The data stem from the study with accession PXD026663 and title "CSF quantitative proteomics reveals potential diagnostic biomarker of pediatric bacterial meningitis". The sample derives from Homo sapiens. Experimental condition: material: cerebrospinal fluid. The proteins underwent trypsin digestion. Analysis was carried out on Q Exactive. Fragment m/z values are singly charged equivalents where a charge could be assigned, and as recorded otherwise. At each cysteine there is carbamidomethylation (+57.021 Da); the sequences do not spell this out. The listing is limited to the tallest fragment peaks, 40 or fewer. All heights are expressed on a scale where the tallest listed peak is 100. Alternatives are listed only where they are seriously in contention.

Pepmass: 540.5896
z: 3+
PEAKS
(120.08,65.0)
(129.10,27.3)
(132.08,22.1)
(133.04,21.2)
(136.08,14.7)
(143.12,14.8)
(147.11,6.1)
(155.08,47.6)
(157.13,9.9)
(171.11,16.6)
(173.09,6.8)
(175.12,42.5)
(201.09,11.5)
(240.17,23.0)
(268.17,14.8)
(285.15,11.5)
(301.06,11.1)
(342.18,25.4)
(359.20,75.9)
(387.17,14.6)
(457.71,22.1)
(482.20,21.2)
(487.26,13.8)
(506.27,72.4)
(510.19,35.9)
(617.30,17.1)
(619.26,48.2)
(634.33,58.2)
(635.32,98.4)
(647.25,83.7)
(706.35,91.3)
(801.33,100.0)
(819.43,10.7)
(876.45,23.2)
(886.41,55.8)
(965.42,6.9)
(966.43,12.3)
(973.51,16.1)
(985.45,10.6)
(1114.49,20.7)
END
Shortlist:
  (pyro)-ESSSHHPGIAEFPSR, probability 75%
  something unlisted, probability 25%
Measured neutral mass: 1618.747 Da
Fragment annotation:
120.08,imm. F
143.12,GI-CO internal
155.08,PG internal
171.11,GI internal
173.09,AE-CO internal
175.12,y1
201.09,AE internal
268.17,PGI internal
342.18,y3-NH3
359.20,y3
457.71,b9^2
482.20,a5
487.26,y9^2
506.27,y4
510.19,b5
617.30,y5-H2O
619.26,a6
647.25,b6
706.35,y6
801.33,b8
819.43,y7
876.45,y8
973.51,y9
985.45,b10
1114.49,b11